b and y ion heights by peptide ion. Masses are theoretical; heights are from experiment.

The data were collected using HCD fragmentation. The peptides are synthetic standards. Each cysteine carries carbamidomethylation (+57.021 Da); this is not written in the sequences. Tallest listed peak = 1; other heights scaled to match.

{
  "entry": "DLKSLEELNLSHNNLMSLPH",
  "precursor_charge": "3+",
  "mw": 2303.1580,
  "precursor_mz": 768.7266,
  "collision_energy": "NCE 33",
  "ms2": [[156.08, 1.00, "y1"], [229.12, 0.09, "b2"], [253.13, 0.93, "y2"], [357.21, 0.03, "b3"], [444.25, 0.08, "b4"], [453.25, 0.05, "y4"], [531.76, 0.03, "y9++"], [557.33, 0.02, "b5"], [584.29, 0.06, "y5"], [686.37, 0.03, "b6"], [745.38, 0.03, "y13++"], [747.38, 0.05, "b13++"], [804.40, 0.05, "b14++"], [811.41, 0.03, "y7"], [860.95, 0.04, "b15++"], [925.46, 0.04, "y8"], [926.47, 0.03, "b16++"], [930.97, 0.04, "y16++"], [974.48, 0.06, "y17++"], [1149.55, 0.03, "y10"]]
}

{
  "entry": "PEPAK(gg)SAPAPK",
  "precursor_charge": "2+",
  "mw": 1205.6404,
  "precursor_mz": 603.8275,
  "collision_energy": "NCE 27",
  "ms2": [[227.10, 0.28, "b2"], [244.17, 0.15, "y2"], [315.20, 0.01, "y3"], [412.26, 0.05, "y4"], [483.29, 0.01, "y5"], [490.78, 1.00, "y9++"], [555.30, 0.03, "y10++"], [570.32, 0.07, "y6"], [637.33, 0.02, "b5"], [795.40, 0.04, "b7"], [812.46, 0.04, "y7"], [883.50, 0.02, "y8"], [963.49, 0.10, "b9"], [980.55, 0.51, "y9"], [1109.59, 0.02, "y10"]]
}

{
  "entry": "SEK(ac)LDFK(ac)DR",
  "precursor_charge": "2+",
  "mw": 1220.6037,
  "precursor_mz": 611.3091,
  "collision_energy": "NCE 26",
  "ms2": [[175.12, 0.06, "y1"], [217.08, 0.16, "b2"], [290.15, 0.10, "y2"], [387.19, 0.69, "b3"], [460.25, 0.14, "y3"], [500.27, 0.11, "b4"], [503.27, 0.66, "y7++"], [567.79, 0.02, "y8++"], [607.32, 0.31, "y4"], [615.30, 0.05, "b5"], [722.35, 1.00, "y5"], [762.37, 0.02, "b6"], [835.43, 0.91, "y6"], [932.47, 0.01, "b7"], [1005.54, 0.38, "y7"]]
}

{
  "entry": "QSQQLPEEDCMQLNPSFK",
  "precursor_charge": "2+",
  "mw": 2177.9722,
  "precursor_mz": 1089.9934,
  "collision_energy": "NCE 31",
  "ms2": [[147.11, 0.04, "y1"], [216.10, 0.09, "b2"], [294.18, 0.08, "y2"], [344.16, 0.40, "b3"], [381.21, 0.05, "y3"], [472.22, 0.24, "b4"], [478.27, 0.50, "y4"], [585.30, 0.11, "b5"], [592.31, 0.24, "y5"], [705.39, 0.13, "y6"], [797.85, 0.09, "y13++"], [833.45, 0.08, "y7"], [854.39, 0.02, "y14++"], [964.49, 0.04, "y8"], [1124.52, 0.11, "y9"], [1239.55, 0.08, "y10"], [1368.59, 0.06, "y11"], [1497.63, 0.06, "y12"], [1594.69, 1.00, "y13"], [1707.77, 0.10, "y14"], [1835.83, 0.02, "y15"]]
}

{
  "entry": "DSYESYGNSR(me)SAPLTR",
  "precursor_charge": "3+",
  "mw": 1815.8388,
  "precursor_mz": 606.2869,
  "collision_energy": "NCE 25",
  "ms2": [[203.07, 0.07, "b2"], [366.13, 0.04, "b3"], [451.26, 0.01, "y8++"], [495.17, 0.04, "b4"], [508.29, 0.02, "y9++"], [536.80, 0.21, "y10++"], [582.20, 0.01, "b5"], [618.33, 0.26, "y11++"], [661.84, 1.00, "y12++"], [726.37, 0.83, "y13++"], [807.90, 0.35, "y14++"]]
}

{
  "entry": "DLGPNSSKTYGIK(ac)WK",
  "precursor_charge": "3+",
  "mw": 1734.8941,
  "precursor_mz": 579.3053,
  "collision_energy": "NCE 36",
  "ms2": [[147.11, 0.58, "y1"], [229.12, 0.72, "b2"], [286.14, 0.23, "b3"], [333.19, 0.76, "y2"], [503.30, 0.76, "y3"], [616.38, 0.08, "y4"], [620.34, 0.11, "y10++"], [673.40, 0.77, "y5"], [677.36, 0.39, "y11++"], [725.89, 0.20, "y12++"], [754.40, 1.00, "y13++"], [836.47, 0.50, "y6"], [937.51, 0.70, "y7"], [1065.61, 0.29, "y8"], [1152.64, 0.19, "y9"], [1239.67, 0.21, "y10"], [1353.72, 0.12, "y11"]]
}

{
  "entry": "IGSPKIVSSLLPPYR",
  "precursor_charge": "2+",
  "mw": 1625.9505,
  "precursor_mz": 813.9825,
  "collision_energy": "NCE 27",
  "ms2": [[175.12, 0.19, "y1"], [483.29, 0.12, "b5"], [532.29, 1.00, "y4"], [596.38, 0.31, "b6"], [645.37, 0.12, "y5"], [685.41, 0.75, "y12++"], [695.45, 0.25, "b7"], [728.93, 0.19, "y13++"], [757.44, 0.12, "y14++"], [845.49, 0.19, "y7"], [932.52, 0.50, "y8"], [982.59, 0.06, "b10"], [1031.59, 0.62, "y9"], [1095.68, 0.44, "b11"], [1144.67, 0.38, "y10"]]
}

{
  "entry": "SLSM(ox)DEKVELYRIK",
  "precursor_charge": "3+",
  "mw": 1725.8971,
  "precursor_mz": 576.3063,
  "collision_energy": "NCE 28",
  "ms2": [[147.11, 0.05, "y1"], [201.12, 0.25, "b2"], [260.20, 0.01, "y2"], [288.16, 0.03, "b3"], [346.73, 0.03, "y5++"], [411.25, 0.02, "y6++"], [416.30, 0.03, "y3"], [460.78, 0.01, "y7++"], [524.83, 0.02, "y8++"], [579.36, 0.08, "y4"], [589.35, 0.07, "y9++"], [646.86, 0.10, "y10++"], [692.45, 0.07, "y5"], [720.38, 0.11, "y11++"], [734.36, 0.01, "b12++"], [763.90, 1.00, "y12++"], [807.36, 0.02, "b7"], [820.44, 0.03, "y13++"], [821.49, 0.08, "y6"], [920.56, 0.03, "y7"], [1035.47, 0.01, "b9"]]
}

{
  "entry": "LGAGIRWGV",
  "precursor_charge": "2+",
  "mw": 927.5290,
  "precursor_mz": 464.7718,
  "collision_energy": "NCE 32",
  "ms2": [[118.09, 0.08, "y1"], [171.11, 0.34, "b2"], [175.11, 0.05, "y2"], [242.15, 0.04, "b3"], [299.17, 0.03, "b4"], [344.20, 0.02, "y6++"], [361.19, 0.02, "y3"], [379.72, 0.02, "y7++"], [517.29, 0.11, "y4"], [568.36, 0.03, "b6"], [630.37, 0.10, "y5"], [687.39, 0.44, "y6"], [754.44, 0.02, "b7"], [758.43, 0.42, "y7"], [811.46, 0.02, "b8"], [815.45, 1.00, "y8"]]
}